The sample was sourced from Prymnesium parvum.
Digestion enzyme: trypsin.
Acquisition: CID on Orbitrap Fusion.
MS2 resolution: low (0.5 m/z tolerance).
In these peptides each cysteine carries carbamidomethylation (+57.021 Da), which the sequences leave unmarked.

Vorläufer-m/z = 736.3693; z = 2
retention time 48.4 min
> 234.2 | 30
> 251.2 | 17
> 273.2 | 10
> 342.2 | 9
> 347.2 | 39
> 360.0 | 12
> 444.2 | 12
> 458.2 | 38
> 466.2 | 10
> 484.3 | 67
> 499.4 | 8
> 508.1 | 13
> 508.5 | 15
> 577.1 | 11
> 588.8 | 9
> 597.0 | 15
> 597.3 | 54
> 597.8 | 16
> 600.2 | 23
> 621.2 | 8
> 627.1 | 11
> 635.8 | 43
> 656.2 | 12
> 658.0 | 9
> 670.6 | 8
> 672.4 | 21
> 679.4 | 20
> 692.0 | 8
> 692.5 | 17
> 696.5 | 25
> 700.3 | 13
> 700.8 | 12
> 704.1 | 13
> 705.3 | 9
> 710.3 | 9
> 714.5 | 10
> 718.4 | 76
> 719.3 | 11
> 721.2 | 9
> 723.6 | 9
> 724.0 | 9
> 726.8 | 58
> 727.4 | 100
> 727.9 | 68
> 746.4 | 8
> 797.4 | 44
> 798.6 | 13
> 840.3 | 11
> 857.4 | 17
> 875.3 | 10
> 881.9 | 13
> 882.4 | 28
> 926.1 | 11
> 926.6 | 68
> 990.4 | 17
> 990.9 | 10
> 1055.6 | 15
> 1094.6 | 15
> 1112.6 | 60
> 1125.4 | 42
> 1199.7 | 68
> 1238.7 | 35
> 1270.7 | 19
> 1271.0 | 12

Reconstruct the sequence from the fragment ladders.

The neutral mass is 1470.724 Da for the 2+ precursor at m/z 736.3693.

Series: y; read from: C-terminus; start: water plus a proton (19.018):
y2 234.2: +215.2 = a gap, perhaps K/Q + S, or N + T
y3 347.2: +113.0 = L/I
y4 484.3: +137.1 = H
y5 597.3: +113.0 = L/I
y6 696.5: +99.2 = V
y7 797.4: +100.9 = T
y8 926.6: +129.2 = E
y9 1055.6: +129.0 = E
y10 1112.6: +57.0 = G
y11 1199.7: +87.1 = S
y12 1270.7: +71.0 = A
The whole peptide (MH+) lies 201.0 above the last y ion, matching a gap, perhaps N + S

The b ions, taken from the N-terminus, build up from a proton (1.007):
b? 273.2: +272.2 = an open gap
b? 360.0: +86.8 = S
b? 875.3: +515.3 = an open gap
b? 1125.4: +250.1 = a gap, perhaps H + L/I, or S + Y
b? 1238.7: +113.3 = L/I
Whole peptide (MH+, less water) minus the last b ion: 215.0 = a gap, perhaps K/Q + S, or N + T

Reading, N- to C-terminus: (201.0 Da)ASGEETVLHL(215.2 Da) (unresolved stretches are given as masses). Each L may be isoleucine.

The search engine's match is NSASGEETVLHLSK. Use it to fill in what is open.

201.0: NS, 201.075 by calculation
215.2: SK, 215.127 by calculation
Total: 1470.731 Da calculated, 1470.724 Da from the precursor.

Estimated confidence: near certain, 99%
Marked peaks:
- y2, 234.2
- y3, 347.2
- y4, 484.3
- y5, 597.3
- y6, 696.5
- y7, 797.4
- y8, 926.6
- y9, 1055.6
- y10, 1112.6
- y11, 1199.7
- y12, 1270.7
- y12^2, 635.8
- b3, 273.2
- b4, 360.0
- b9, 875.3
- b11, 1125.4
- b12, 1238.7
- y10-H2O, 1094.6
- b4-H2O, 342.2
- b9-H2O, 857.4
- y6-NH3 or y13^2, 679.4
- precursor-H2O^2, 727.4
- y7+i, 798.6